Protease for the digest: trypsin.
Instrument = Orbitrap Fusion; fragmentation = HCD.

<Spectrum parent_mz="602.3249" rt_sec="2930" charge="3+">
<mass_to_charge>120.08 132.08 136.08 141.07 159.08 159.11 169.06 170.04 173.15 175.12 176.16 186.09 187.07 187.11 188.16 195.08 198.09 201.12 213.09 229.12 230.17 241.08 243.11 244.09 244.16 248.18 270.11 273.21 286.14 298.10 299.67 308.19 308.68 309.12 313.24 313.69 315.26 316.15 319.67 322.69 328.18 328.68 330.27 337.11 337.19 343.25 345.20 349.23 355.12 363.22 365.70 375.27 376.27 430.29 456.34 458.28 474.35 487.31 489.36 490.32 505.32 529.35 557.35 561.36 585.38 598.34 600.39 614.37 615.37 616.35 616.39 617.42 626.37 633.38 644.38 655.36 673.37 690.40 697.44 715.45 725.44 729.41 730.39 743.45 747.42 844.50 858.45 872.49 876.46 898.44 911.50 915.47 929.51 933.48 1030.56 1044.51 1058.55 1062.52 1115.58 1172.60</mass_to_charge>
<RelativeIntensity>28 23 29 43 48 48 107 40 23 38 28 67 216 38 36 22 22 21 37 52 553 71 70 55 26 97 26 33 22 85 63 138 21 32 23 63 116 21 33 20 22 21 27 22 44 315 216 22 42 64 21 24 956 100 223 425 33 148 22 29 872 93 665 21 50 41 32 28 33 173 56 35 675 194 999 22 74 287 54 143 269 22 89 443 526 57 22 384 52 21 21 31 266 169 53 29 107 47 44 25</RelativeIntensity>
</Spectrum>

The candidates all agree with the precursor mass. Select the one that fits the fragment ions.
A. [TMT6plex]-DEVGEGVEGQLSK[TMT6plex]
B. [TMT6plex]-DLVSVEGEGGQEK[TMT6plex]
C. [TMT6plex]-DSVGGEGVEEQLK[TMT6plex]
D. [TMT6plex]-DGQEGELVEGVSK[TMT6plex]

Option B, [TMT6plex]-DLVSVEGEGGQEK[TMT6plex]. Matches among the b and y ions: 4 for A, 18 for B, 4 for C and 2 for D.

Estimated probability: 99%
Fragment matches:
159.08  internal EG-CO
159.11  internal VS-CO
169.06  internal EG-H2O
186.09  internal GQ
187.07  internal EG
187.11  internal VS
201.12  internal VE-CO
229.12  internal VE
230.17  cleaved tag
243.11  internal GGQ
244.09  internal GEG
244.16  y2-H2O++
286.14  internal VEG
308.19  y3-H2O++
308.68  y3-NH3++
316.15  internal SVE
337.19  y4-NH3++
345.20  b1
365.70  y5-NH3++
376.27  y1
430.29  a2
458.28  b2
487.31  y2-H2O
505.32  y2
529.35  a3
557.35  b3
615.37  y3-H2O
616.35  y3-NH3
616.39  a4
626.37  b4-H2O
633.38  y3
644.38  b4
673.37  y4-NH3
690.40  y4
715.45  a5
725.44  b5-H2O
729.41  y5-H2O
730.39  y5-NH3
743.45  b5
747.42  y5
844.50  a6
858.45  y6-H2O
872.49  b6
876.46  y6
911.50  b7-H2O
915.47  y7-H2O
929.51  b7
933.48  y7
1030.56  a8
1044.51  y8-H2O
1058.55  b8
1062.52  y8
1115.58  b9
1172.60  b10